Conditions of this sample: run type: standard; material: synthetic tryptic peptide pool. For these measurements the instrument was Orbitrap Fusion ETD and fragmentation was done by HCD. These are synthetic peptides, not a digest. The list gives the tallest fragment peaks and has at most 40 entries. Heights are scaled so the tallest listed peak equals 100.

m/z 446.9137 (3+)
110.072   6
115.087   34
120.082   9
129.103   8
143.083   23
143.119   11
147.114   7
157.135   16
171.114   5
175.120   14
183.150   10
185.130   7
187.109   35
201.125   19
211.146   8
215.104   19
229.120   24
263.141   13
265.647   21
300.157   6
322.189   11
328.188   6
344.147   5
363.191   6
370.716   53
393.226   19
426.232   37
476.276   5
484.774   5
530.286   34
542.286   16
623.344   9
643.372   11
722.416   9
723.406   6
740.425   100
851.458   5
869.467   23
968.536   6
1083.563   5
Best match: AALDVEPIHAFR [firm, 99%]
Calculated monoisotopic mass: 1337.7092 Da | Matched intensity: 88% | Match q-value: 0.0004 | Observed mass: 1337.719 Da | Stretches of unproven order: none
Fragment assignments: imm(H) 110.07; a2 115.09; imm(F) 120.08; b2 143.08; internal-AL-CO 157.14; y1 175.12; internal-PI-CO 183.15; internal-AL 185.13; internal-DV-CO 187.11; internal-LD-CO 201.13; internal-PI 211.15; internal-DV 215.10; internal-LD 229.12; y4^2 265.65; internal-ALD 300.16; y2 322.19; internal-LDV 328.19; internal-DVE 344.15; y6^2 370.72; y3 393.23; y7-H2O^2 426.23; y8^2 484.77; y4 530.29; y9^2 542.29; y5 643.37; y6 740.43; y7-H2O 851.46; y7 869.47; y8 968.54; y9 1083.56